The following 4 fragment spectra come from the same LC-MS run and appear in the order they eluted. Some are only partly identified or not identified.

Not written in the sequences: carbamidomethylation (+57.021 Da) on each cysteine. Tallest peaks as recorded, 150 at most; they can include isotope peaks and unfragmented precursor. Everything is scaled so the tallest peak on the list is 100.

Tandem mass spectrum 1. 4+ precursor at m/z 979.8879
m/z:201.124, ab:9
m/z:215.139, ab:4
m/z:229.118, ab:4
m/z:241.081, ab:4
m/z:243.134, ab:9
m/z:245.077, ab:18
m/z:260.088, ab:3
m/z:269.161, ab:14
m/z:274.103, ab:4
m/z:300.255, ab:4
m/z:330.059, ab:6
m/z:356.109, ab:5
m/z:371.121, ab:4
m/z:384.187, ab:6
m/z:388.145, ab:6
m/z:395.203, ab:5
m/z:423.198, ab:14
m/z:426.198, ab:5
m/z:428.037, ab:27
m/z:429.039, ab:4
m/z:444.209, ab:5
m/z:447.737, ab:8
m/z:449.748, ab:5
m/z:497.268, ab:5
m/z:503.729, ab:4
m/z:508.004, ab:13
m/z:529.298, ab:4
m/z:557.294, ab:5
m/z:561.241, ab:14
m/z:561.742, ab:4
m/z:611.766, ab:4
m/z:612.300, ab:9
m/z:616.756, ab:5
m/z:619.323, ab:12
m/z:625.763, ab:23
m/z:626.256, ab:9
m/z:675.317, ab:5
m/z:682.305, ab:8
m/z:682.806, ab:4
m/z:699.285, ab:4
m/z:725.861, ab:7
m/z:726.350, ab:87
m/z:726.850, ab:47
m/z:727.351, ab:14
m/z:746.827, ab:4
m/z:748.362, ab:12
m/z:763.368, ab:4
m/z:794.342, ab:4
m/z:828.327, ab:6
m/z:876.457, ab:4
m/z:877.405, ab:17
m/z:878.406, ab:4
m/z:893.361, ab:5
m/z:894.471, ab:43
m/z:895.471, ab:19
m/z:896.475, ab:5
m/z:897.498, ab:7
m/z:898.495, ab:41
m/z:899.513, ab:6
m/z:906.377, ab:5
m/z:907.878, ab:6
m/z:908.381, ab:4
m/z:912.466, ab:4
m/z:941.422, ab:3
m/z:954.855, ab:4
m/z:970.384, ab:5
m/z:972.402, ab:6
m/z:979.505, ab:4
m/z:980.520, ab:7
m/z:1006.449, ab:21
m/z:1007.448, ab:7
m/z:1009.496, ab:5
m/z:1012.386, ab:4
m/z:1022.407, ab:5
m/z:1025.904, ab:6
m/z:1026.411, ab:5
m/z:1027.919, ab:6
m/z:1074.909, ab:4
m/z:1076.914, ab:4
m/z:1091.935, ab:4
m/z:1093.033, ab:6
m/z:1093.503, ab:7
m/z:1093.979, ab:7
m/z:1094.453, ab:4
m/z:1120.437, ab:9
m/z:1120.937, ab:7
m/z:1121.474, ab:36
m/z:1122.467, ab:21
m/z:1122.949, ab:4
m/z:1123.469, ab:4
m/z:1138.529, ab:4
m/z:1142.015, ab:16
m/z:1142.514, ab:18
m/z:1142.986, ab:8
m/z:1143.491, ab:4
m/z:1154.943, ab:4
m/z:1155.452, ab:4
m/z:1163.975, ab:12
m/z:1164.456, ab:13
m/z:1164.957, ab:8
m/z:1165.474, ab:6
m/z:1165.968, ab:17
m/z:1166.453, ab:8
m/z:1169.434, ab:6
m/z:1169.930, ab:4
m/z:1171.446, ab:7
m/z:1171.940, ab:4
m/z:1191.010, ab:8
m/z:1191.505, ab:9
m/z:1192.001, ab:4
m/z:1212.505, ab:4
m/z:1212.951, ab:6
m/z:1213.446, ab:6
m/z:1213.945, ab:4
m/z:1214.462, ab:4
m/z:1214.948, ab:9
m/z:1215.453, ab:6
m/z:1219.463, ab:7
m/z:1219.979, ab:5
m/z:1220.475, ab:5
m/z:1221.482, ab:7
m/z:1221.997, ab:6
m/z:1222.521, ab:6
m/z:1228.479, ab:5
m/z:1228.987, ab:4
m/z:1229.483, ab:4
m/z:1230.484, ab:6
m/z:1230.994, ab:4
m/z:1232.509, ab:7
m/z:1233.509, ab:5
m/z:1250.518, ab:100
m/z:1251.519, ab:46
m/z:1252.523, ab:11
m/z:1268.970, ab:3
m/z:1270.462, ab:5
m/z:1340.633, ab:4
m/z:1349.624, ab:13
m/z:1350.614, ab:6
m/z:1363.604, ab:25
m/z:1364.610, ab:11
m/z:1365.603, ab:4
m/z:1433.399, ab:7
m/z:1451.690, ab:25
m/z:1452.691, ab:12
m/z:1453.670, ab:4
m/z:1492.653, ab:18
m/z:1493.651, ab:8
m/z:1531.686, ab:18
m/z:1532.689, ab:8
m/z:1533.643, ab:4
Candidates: {"DLGHPVEEEDELESGDQEDEDDES[Phospho]EDPGKDLDHI": "99%"}
Peaks accounted for: 201.124 [a2] | 215.139 [internal-EL-CO] | 229.118 [b2] | 243.134 [internal-EL] | 245.077 [internal-ED] | 260.088 [internal-SGD] | 269.161 [y2] | 274.103 [internal-ESG] | 384.187 [y3] | 388.145 [internal-SGDQ] | 395.203 [a4] | 423.198 [b4] | 447.737 [y8 2+] | 497.268 [y4] | 503.729 [b9 2+] | 561.241 [b10 2+] | 561.742 [b10 2+ isotope] | 612.300 [y5] | 616.756 [b11-H2O 2+] | 619.323 [b6] | 625.763 [b11 2+] | 682.305 [b12 2+] | 682.806 [b12 2+ isotope] | 699.285 [internal-PVEEED] | 746.827 [b13 2+] | 748.362 [b7] | 876.457 [y8-H2O] | 877.405 [b8] | 878.406 [b8 isotope] | 894.471 [y8] | 895.471 [y8 isotope] | 896.475 [y8 2nd isotope] | 954.855 [y16 2+] | 970.384 [y17-H3PO4 2+] | 1006.449 [b9] | 1007.448 [b9 isotope] | 1009.496 [y9] | 1091.935 [y19-H3PO4 2+] | 1120.437 [y20-H3PO4 2+] | 1120.937 [y20-H3PO4 2+ isotope] | 1121.474 [b10] | 1138.529 [y10] | 1169.434 [y20 2+] | 1169.930 [y20 2+ isotope] | 1212.951 [y21 2+] | 1213.446 [y21 2+ isotope] | 1213.945 [y21 2+ 2nd isotope] | 1222.521 [a11] | 1228.479 [y22-H3PO4 2+] | 1228.987 [y22-H3PO4 2+ isotope] | 1229.483 [y22-H3PO4 2+ 2nd isotope] | 1232.509 [b11-H2O] | 1233.509 [b11-H2O isotope] | 1250.518 [b11] | 1251.519 [b11 isotope] | 1252.523 [b11 2nd isotope] | 1363.604 [b12] | 1364.610 [b12 isotope] | 1365.603 [b12 2nd isotope] | 1492.653 [b13] | 1493.651 [b13 isotope]

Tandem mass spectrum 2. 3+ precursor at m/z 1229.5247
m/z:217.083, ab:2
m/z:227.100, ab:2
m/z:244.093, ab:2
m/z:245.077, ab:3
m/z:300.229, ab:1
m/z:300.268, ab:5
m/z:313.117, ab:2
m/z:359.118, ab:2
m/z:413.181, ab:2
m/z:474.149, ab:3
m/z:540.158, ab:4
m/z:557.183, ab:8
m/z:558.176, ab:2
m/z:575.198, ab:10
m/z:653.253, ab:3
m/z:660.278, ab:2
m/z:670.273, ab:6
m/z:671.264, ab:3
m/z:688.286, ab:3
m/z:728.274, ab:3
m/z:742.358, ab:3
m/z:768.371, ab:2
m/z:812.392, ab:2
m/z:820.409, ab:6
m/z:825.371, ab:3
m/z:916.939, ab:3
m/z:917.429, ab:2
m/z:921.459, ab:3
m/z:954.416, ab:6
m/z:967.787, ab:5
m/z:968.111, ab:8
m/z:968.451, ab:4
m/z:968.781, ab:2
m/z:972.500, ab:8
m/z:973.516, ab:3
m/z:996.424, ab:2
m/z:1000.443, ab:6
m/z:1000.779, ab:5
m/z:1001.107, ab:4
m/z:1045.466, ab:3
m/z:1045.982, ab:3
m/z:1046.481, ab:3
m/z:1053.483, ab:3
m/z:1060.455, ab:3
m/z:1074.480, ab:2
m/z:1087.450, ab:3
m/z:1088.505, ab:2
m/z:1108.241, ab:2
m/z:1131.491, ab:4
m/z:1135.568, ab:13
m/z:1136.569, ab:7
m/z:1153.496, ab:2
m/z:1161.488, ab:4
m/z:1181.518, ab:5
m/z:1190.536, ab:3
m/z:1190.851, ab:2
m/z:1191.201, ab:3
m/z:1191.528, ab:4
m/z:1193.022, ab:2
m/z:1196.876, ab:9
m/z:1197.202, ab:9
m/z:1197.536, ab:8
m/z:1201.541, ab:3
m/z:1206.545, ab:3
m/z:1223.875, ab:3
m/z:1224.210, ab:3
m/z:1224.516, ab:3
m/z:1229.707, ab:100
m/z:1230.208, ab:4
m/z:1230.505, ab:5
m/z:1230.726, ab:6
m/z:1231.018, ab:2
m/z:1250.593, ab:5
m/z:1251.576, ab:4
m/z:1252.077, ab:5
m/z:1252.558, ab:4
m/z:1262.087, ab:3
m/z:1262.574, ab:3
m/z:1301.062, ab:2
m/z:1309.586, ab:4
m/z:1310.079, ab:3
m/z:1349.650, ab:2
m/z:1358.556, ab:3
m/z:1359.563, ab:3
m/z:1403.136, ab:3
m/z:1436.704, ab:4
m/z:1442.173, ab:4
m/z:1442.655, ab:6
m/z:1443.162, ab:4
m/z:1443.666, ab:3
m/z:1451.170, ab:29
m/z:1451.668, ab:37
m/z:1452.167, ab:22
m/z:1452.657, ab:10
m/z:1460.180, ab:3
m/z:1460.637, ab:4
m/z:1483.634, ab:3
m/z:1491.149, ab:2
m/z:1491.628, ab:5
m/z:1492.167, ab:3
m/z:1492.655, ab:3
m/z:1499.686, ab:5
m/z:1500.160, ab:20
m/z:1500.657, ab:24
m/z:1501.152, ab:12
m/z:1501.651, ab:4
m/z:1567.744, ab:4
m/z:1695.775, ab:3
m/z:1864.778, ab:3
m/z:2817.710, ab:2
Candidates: {"DENDTIPSVDTSRS[Phospho]PCHQMSVDYPESEEILR": "80%", "DENDTIPSVDTS[Phospho]RSPCHQMSVDYPESEEILR": "15%"}
Peaks accounted for for the first candidate: 217.083 [a2] | 244.093 [internal-EN] | 245.077 [b2] | 359.118 [b3] | 474.149 [b4] | 557.183 [b5-H2O] | 558.176 [b5-NH3] | 575.198 [b5] | 670.273 [b6-H2O] | 671.264 [b6-NH3] | 688.286 [b6] | 916.939 [y15 2+] | 954.416 [b9-NH3] | 972.500 [y8] | 1045.466 [y17 2+] | 1135.568 [y9] | 1136.569 [y9 isotope] | 1196.876 [prec-H3PO4 3+] | 1197.202 [prec-H3PO4 3+ isotope] | 1197.536 [prec-H3PO4 3+ 2nd isotope] | 1201.541 [y20-H3PO4 2+] | 1223.875 [prec-NH3 3+] | 1224.210 [prec-NH3 3+ isotope] | 1250.593 [y10] | 1301.062 [y21 2+] | 1309.586 [y22-H3PO4 2+] | 1310.079 [y22-H3PO4 2+ isotope] | 1349.650 [y11] | 1358.556 [y22 2+] | 1436.704 [y12] | 1451.170 [y25-H3PO4 2+] | 1451.668 [y25-H3PO4 2+ isotope] | 1452.167 [y25-H3PO4 2+ 2nd isotope] | 1452.657 [y25-H3PO4 2+ 3rd isotope] | 1491.149 [y25-H2O 2+] | 1491.628 [y25-NH3 2+] | 1499.686 [b14-H3PO4] | 1500.160 [y25 2+] | 1500.657 [y25 2+ isotope] | 1501.152 [y25 2+ 2nd isotope] | 1501.651 [y25 2+ 3rd isotope] | 1567.744 [y13] | 1695.775 [y14]

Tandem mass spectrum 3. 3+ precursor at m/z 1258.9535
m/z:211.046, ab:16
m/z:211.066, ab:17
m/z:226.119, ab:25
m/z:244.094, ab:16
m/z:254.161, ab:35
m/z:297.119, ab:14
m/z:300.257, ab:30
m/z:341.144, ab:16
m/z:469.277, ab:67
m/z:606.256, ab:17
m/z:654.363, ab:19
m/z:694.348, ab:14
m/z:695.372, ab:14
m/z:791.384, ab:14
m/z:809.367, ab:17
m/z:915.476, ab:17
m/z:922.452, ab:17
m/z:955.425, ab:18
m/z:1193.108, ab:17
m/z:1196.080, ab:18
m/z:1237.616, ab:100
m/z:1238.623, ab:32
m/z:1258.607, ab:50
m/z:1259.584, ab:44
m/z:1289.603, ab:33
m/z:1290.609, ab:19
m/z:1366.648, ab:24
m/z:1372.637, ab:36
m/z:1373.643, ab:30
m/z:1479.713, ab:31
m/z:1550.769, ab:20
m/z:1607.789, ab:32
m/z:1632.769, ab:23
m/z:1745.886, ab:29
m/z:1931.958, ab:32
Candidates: {"RPDQIHS[Phospho]VYITPGADLPVQGALEPLEEDGQPPGAK": "85%", "none of these": "15%"}
Peaks accounted for: 226.119 [internal-QP] | 244.094 [internal-DQ] | 254.161 [b2] | 341.144 [internal-PDQ] | 469.277 [y5] | 654.363 [y7] | 695.372 [b12-H3PO4 2+] | 915.476 [b8-H3PO4] | 922.452 [b16 2+] | 1193.108 [y24 2+] | 1196.080 [b22-H2O 2+] | 1237.616 [y12] | 1238.623 [y12 isotope] | 1289.603 [b10] | 1290.609 [b10 isotope] | 1366.648 [y13] | 1372.637 [b11-H2O] | 1373.643 [b11-H2O isotope] | 1479.713 [y14] | 1550.769 [y15] | 1607.789 [y16] | 1745.886 [b16-H3PO4] | 1931.958 [y19]

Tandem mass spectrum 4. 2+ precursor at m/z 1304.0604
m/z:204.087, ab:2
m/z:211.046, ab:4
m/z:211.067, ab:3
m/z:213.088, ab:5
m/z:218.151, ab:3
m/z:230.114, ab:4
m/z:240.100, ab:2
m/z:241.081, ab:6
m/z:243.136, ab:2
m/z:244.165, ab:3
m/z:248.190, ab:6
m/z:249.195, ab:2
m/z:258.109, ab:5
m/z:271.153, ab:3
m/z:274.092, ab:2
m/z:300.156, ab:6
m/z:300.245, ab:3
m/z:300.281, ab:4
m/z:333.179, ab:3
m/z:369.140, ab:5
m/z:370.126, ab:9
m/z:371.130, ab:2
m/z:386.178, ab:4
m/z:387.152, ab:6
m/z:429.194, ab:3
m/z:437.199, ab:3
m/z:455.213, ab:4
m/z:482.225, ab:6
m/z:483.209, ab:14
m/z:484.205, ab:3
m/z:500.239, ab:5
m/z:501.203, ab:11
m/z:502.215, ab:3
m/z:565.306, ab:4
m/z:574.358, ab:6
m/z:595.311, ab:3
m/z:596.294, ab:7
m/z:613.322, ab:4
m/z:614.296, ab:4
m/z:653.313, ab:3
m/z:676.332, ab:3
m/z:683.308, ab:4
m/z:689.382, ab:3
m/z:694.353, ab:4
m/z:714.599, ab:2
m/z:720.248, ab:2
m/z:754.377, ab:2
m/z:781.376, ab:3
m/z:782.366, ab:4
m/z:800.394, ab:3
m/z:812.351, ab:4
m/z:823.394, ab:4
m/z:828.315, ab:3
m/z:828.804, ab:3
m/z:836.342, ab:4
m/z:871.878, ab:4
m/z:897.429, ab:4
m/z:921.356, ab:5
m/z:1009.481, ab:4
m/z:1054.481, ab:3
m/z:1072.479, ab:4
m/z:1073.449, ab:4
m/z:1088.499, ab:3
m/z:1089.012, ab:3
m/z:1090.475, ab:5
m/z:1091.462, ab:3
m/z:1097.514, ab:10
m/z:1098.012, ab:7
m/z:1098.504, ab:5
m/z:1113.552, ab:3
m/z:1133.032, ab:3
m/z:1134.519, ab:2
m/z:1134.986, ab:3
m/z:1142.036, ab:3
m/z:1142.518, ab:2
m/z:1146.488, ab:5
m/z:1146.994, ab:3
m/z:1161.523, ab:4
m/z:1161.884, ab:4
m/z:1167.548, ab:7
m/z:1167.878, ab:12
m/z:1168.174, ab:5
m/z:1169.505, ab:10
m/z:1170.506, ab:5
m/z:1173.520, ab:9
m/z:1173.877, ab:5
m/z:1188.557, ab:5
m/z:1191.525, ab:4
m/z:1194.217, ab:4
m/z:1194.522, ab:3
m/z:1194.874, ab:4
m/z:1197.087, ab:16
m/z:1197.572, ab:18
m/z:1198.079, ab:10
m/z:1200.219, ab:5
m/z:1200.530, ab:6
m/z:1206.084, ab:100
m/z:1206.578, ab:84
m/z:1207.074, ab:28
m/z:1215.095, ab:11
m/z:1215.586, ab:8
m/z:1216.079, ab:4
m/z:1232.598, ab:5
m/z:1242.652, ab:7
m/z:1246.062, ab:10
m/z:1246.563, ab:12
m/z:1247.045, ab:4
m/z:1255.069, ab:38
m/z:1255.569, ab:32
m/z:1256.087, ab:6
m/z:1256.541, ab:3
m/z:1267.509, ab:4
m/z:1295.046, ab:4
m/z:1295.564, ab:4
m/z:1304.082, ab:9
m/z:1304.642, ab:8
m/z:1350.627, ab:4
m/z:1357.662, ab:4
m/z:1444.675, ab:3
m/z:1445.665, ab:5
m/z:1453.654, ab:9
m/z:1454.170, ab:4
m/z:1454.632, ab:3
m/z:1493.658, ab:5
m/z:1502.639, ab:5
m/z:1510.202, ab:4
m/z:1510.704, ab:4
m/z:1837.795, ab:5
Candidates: {"RNDDIS[Phospho]ELEDLS[Phospho]ELEDLKDAK": "99%"}
Peaks accounted for: 218.151 [y2] | 271.153 [b2] | 333.179 [y3] | 386.178 [b3] | 501.203 [b4] | 574.358 [y5] | 614.296 [b5] | 683.308 [b6-H3PO4] | 689.382 [y6] | 800.394 [y14-H3PO4 2+] | 812.351 [b7-H3PO4] | 1054.481 [b9-H3PO4] | 1146.488 [b19-H3PO4 2+] | 1146.994 [b19-H3PO4 2+ isotope] | 1169.505 [b10-H3PO4] | 1170.506 [b10-H3PO4 isotope] | 1242.652 [y11-H3PO4] | 1255.069 [prec-H3PO4 2+] | 1255.569 [prec-H3PO4 2+ isotope] | 1267.509 [b10] | 1295.046 [prec-H2O 2+] | 1295.564 [prec-NH3 2+] | 1357.662 [y12-H3PO4]

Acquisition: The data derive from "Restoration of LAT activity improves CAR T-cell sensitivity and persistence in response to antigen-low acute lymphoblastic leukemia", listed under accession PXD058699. The sample material stems from Homo sapiens. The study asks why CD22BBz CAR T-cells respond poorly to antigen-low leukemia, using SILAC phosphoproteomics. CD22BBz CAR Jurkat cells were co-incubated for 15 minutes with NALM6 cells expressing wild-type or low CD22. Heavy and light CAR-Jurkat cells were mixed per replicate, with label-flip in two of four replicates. Recorded for this sample: strain: Jurkat (CD22BBz CAR clone) co-incubated with NALM6; material: cells; time: 15 min co-incubation; extract: phosphopeptides (TiO2 and Fe-NTA enrichment); fraction: high pH fraction 5. The sample was digested using trypsin. Data were collected with HCD fragmentation on Q Exactive HF-X.